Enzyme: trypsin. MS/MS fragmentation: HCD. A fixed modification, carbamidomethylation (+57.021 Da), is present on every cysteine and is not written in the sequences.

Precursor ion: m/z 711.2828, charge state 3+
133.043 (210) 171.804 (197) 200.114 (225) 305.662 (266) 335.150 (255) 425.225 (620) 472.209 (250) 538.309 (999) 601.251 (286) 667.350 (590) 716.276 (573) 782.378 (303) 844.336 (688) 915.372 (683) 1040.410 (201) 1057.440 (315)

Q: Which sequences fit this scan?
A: [Carbamyl]-RGPALEDCDCAQDEHCR
P(correct): 90%

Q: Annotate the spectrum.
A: 133.043: imm C(cam), 200.114: b1, 335.150: y2, 425.225: b4, 472.209: y3, 538.309: b5, 601.251: y4, 667.350: b6, 716.276: y5, 782.378: b7, 844.336: y6, 915.372: y7, 1040.410: b9-NH3, 1057.440: b9

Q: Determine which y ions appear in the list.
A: y2, y3, y4, y5, y6 and y7.